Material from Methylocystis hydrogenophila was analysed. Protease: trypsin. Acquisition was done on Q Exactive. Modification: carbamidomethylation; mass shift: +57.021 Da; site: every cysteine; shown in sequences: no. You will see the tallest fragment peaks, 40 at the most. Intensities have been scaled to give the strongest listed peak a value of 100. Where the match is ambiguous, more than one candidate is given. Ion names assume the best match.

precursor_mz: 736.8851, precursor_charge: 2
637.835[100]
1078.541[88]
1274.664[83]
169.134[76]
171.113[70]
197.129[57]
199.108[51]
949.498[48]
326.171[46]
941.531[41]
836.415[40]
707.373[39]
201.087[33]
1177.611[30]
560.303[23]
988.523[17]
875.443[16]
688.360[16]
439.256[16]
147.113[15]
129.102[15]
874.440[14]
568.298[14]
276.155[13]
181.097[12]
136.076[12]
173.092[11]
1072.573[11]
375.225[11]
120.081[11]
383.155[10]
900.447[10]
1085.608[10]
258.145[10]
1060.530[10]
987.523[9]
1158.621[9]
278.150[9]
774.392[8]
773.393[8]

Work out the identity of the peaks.
637.835 -> y11++ | 1078.541 -> y9 | 1274.664 -> y11 | 169.134 -> internal-PV-CO | 171.113 -> a2 | 197.129 -> internal-PV | 199.108 -> b2 | 949.498 -> y8 | 326.171 -> internal-PVE | 836.415 -> y7 | 707.373 -> y6 | 1177.611 -> y10 | 560.303 -> y5 | 688.360 -> y12++ | 439.256 -> internal-PVEL | 147.113 -> y1 | 129.102 -> y1-H2O | 568.298 -> internal-PVELE | 276.155 -> y2 | 181.097 -> b2-H2O | 375.225 -> y3 | 120.081 -> imm F | 258.145 -> y2-H2O | 1060.530 -> y9-H2O | 278.150 -> b3-H2O

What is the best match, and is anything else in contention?
PTPVELEFGQVEK (prob. 99%)

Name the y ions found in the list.
y1, y2, y3, y5, y6, y7, y8, y9, y10, y11 and y12.